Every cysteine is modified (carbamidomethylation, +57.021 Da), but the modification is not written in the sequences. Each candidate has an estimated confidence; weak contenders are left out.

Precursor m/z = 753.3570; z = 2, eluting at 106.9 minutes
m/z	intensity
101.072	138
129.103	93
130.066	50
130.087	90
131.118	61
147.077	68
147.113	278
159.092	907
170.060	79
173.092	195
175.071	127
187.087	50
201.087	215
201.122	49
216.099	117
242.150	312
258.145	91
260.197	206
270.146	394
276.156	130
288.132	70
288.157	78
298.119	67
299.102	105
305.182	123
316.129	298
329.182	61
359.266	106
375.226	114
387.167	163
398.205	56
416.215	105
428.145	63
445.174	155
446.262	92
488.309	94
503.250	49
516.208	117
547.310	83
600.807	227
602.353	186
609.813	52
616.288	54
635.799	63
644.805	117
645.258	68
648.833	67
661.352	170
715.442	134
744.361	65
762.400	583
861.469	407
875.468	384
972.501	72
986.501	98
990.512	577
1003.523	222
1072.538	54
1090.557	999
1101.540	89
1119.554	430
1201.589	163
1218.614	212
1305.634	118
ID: AEWEEVTNTAVEK
Match confidence: strong, 90%
PTMs: none
Elemental formula: C65H100N16O25
Calculated mass: 1504.7046 Da
Error: -3.4 ppm
Intensity explained: 54%
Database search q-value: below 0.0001
Precursor neutral mass: 1504.699 Da
Fragment assignments:
- 159.09: imm(W)
- 762.40: y(7)
- 990.51: y(9)
- 1119.55: y(10)
- 861.47: y(8)
- 316.13: int. EW
- 147.11: y(1)
- 201.09: b(2)
- 173.09: a(2)
- 661.35: y(6)
- 387.17: b(3)
- 445.17: int. EWE
- 276.16: y(2)
- 1305.63: y(11)
- 644.81: y(11)-NH3^2+
- 516.21: b(4)
- 216.10: int. TN
- 375.23: y(3)
- 416.22: int. VTNT
- 129.10: y(1)-H2O
- 446.26: y(4)
- 258.15: y(2)-H2O
- 130.09: y(1)-NH3
- 1101.54: y(10)-H2O
- 547.31: y(5)
- 972.50: y(9)-H2O
- 645.26: b(5)
- 298.12: int. EW-H2O
- 744.36: p-H2O^2+
- 201.12: int. VT

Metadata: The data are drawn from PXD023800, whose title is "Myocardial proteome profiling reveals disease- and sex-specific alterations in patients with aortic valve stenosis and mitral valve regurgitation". The sample is from Homo sapiens. Left ventricular myocardial biopsies from patients with aortic valve stenosis, mitral valve regurgitation and healthy donor hearts were profiled by label-free proteomics to find disease- and sex-specific protein changes. Individual samples were measured on an Orbitrap Fusion, and a pooled reference peptide mix from all groups was measured on a Q Exactive HF-X. Sample conditions: run type: pooled QC; method: Q Exactive HF-X, label-free data-dependent acquisition, unfractionated. The enzyme used for digestion was trypsin. Tandem mass spectra were obtained by HCD.